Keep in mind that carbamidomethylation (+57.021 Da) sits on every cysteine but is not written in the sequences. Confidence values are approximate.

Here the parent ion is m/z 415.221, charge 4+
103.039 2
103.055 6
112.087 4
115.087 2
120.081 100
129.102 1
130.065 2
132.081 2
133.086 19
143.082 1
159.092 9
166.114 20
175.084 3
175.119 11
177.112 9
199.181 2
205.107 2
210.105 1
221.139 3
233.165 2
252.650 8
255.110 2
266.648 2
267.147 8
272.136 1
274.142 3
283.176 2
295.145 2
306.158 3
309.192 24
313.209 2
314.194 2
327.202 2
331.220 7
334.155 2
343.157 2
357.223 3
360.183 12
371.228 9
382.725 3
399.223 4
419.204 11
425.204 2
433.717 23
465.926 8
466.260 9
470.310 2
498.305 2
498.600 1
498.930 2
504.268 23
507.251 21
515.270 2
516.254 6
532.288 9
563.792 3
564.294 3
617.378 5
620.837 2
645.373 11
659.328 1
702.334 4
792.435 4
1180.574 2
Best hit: FDRLLFFWSDRR
Assignment confidence: almost certain, 99%
Mods: none
Formula: C79H112N22O18
Matched intensity: 72%
Bonds covered: 9 of 11
Observed mass: 1656.855 Da
What each peak is:
120.081  imm F
504.268  y11+++
433.717  y6++
507.251  y7++
166.114  y2++
360.183  y5++
419.204  b3+
645.373  b5+
175.119  y1+
159.092  imm W
532.288  b4+
466.260  y10+++ isotope
267.147  internal FF-CO
465.926  y10+++
331.220  y2+
516.254  y4-NH3+
617.378  a5+
702.334  y5-NH3+
792.435  b6+
112.087  imm R-NH3
306.158  internal FW-CO
564.294  y8++ isotope
563.792  y8++
313.209  y2-H2O+
498.305  internal DRLL
515.270  y4-H2O+
295.145  internal FF
334.155  internal FW
314.194  y2-NH3+
266.648  b4++
425.204  y6-NH3++
210.105  b3++
272.136  internal DR

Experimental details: Sample origin: Homo sapiens. Experimental condition: strain: HEK293T; medium: DMEM with 10% fetal calf serum and 2 mM glutamine; method: Q Exactive, HCD, label-free. Enzyme: trypsin. Peptides were fragmented with HCD.